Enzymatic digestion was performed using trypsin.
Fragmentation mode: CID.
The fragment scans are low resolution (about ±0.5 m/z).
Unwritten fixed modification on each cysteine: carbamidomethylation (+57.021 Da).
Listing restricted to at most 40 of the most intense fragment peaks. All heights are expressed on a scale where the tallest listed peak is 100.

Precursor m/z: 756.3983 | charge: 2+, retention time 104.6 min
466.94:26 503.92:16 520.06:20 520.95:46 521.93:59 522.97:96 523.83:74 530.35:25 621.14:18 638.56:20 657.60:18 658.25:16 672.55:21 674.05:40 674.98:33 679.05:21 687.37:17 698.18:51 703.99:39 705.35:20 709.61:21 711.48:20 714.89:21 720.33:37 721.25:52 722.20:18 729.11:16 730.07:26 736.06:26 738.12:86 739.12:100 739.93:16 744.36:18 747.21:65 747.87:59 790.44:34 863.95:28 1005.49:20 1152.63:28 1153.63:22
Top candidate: MDIFNTFIELLR
ID confidence: probable
Next best: none in contention
Modifications: none | Elemental formula: C70H110N16O19S | Theoretical neutral mass: 1510.7854 Da | Precursor error: -2.2 ppm | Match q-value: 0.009 | Measured neutral mass: 1510.782 Da | Stretches of unproven order: M1-I3, F7-I8, E9-R12
Fragment assignments:
466.94 26 ?
503.92 16 ?
520.06 20 ?
520.95 46 ?
521.93 59 ?
522.97 96 ?
523.83 74 ?
530.35 25 y4
621.14 18 b5
638.56 20 ?
657.60 18 ?
658.25 16 ?
672.55 21 ?
674.05 40 ?
674.98 33 ?
679.05 21 ?
687.37 17 ?
698.18 51 ?
703.99 39 ?
705.35 20 b6-NH3
709.61 21 ?
711.48 20 ?
714.89 21 ?
720.33 37 ?
721.25 52 ?
722.20 18 ?
729.11 16 ?
730.07 26 ?
736.06 26 ?
738.12 86 ?
739.12 100 ?
739.93 16 ?
744.36 18 ?
747.21 65 prec-H2O++
747.87 59 ?
790.44 34 y6
863.95 28 ?
1005.49 20 y8
1152.63 28 y9
1153.63 22 y9 iso1